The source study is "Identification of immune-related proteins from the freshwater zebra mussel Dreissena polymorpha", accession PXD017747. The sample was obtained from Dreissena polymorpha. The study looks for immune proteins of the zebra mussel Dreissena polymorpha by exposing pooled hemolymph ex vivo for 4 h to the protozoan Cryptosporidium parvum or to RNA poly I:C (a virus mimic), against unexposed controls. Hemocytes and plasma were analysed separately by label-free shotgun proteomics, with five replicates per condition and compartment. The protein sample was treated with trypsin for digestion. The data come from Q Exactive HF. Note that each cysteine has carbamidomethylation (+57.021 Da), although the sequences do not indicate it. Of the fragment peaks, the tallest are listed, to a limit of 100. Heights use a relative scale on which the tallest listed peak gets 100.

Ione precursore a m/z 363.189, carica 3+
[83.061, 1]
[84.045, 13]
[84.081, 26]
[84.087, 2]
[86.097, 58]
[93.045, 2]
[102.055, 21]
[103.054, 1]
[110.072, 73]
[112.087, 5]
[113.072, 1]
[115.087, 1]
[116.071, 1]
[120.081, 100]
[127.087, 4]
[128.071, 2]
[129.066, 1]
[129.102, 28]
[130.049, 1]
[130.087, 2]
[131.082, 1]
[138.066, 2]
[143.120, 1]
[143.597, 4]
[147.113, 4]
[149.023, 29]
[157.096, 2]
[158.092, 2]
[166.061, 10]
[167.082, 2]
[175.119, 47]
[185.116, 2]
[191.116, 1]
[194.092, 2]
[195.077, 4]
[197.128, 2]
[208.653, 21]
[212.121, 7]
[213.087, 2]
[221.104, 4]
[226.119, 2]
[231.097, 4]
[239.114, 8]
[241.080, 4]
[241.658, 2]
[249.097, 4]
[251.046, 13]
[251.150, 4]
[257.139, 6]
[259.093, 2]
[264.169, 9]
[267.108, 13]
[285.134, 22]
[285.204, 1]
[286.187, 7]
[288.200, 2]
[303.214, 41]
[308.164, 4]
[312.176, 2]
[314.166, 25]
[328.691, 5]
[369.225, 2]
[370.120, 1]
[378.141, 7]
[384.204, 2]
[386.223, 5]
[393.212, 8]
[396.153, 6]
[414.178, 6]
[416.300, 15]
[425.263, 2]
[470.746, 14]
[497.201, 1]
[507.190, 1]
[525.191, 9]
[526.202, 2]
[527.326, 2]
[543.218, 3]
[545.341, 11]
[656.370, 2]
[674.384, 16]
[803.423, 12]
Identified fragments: 175.119: y1+; 303.214: y2+; 416.300: y3+; 208.653: y3++; 545.341: y4+; 674.384: y5+; 803.423: y6+; 470.746: y7++; 314.166: y7+++; 285.134: b2+; 414.178: b3+; 543.218: b4+; 158.092: y1-NH3+; 285.204: y2-H2O+; 286.187: y2-NH3+; 143.597: y2-NH3++; 527.326: y4-H2O+; 264.169: y4-H2O++; 656.370: y5-H2O+; 328.691: y5-H2O++; 393.212: y6-H2O++; 257.139: a2+; 231.097: EE-CO internal; 239.114: HE-CO internal; 241.080: EE-H2O internal; 249.097: HE-H2O internal; 259.093: EE internal; 267.108: HE internal; 378.141: HEE-H2O internal; 396.153: HEE internal; 525.191: HEEE internal; 84.045: imm. E-H2O; 84.081: imm. K-NH3; 86.097: imm. L/I; 102.055: imm. E; 110.072: imm. H; 112.087: imm. R-NH3; 120.081: imm. F
Best candidate: FHEEEIKR - confident
Mods: none
Formula: C48H74N14O15
Monoisotopic mass: 1086.5458 Da
Source protein: ATP synthase F1 subunit epsilon (DPMN_183080, A0A9D4DGW9)
Location: 97-104
Taxon: Dreissena polymorpha
Neutral mass: 1086.545 Da
Order not shown by the fragments: none